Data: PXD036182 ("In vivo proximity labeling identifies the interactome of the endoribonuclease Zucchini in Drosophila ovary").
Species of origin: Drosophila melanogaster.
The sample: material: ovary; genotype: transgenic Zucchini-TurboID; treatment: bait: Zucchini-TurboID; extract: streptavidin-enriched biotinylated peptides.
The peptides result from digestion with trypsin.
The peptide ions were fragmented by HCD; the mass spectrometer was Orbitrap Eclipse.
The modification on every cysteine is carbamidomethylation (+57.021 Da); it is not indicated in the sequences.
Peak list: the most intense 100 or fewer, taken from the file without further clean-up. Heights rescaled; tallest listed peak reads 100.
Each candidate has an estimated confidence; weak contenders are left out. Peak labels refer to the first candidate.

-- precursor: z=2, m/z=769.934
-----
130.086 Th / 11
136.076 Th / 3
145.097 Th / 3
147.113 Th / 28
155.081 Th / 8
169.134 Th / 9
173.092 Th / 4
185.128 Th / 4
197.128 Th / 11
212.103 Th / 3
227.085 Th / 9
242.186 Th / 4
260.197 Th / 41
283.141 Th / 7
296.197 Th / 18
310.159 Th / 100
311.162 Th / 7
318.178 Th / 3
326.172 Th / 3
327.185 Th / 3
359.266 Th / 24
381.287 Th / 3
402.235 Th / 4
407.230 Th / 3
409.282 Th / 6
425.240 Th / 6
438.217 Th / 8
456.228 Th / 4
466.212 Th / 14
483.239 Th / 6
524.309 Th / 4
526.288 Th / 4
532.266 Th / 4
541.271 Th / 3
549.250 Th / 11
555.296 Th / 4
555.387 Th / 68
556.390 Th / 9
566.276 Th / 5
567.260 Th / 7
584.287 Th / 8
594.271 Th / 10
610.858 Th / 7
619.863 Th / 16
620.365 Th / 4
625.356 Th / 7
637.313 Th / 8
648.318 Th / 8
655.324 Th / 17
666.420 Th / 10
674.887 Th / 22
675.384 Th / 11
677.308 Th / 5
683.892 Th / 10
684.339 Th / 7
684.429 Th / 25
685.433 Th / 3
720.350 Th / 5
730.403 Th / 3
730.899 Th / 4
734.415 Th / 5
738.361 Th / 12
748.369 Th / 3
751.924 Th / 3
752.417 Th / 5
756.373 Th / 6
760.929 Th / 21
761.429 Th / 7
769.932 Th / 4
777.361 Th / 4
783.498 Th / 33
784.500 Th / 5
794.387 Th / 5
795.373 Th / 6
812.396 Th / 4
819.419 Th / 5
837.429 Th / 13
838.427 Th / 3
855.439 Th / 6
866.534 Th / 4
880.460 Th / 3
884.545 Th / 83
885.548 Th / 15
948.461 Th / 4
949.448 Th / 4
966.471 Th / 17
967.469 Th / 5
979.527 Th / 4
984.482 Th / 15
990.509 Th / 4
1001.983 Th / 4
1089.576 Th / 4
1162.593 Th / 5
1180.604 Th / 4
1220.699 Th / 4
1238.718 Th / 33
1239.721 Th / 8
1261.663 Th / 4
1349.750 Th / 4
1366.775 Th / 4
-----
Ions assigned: y1 at 147.113; y2 at 260.197; y3 at 359.266; y5 at 555.387; y6 at 684.429; y7 at 783.498; y8 at 884.545; y9 at 1238.718; y9++ at 619.863; y10 at 1366.775; y10++ at 683.892; y11++ at 734.415; b2 at 173.092; b4 at 655.324; b5 at 756.373; b6 at 855.439; b7 at 984.482; b8++ at 541.271; b9 at 1180.604; y1-NH3 at 130.086; y2-H2O at 242.186; y6-H2O at 666.420; y8-H2O at 866.534; y9-H2O at 1220.699; y9-H2O++ at 610.858; y10-NH3 at 1349.750; y10-H2O++ at 674.887; b2-H2O at 155.081; b3-H2O at 283.141; b4-H2O at 637.313; b5-H2O at 738.361; b6-H2O at 837.429; b7-H2O at 966.471; b8-H2O++ at 532.266; b9-H2O at 1162.593; b10-H2O at 1261.663; a2 at 145.097; p-H2O++ at 760.929; p++ at 769.932; internal-PV-CO at 169.134; internal-PV at 197.128; internal-PVV at 296.197; internal-VEP at 326.172; internal-PVVI at 409.282; internal-VEPV at 425.240; internal-K[+226.0776]T-H2O at 438.217; internal-K[+226.0776]T at 456.228; internal-QK[+226.0776] at 483.239; internal-K[+226.0776]TV at 555.296; internal-TQK[+226.0776]-H2O at 566.276; internal-TQK[+226.0776] at 584.287; internal-K[+226.0776]TVE at 684.339; y5 isotope at 556.390; y9++ isotope at 620.365; y10-H2O++ isotope at 675.384; y6 isotope at 685.433; p-H2O++ isotope at 761.429; y7 isotope at 784.500; b6-H2O isotope at 838.427; y8 isotope at 885.548; b7-H2O isotope at 967.469; y9 isotope at 1239.721
Best match: ATQK[+226.0776]TVEPVVIK [highly likely]
PTMs: biotinylation on K4
Elemental formula: C69H119N17O20S
Theoretical neutral mass: 1537.8538 Da
Explained intensity: 73%
Bond coverage: 11 of 11
Protein match: RE73736p (spoon, Q7KVW1)
Residues: 197-208
Order taken from the database: none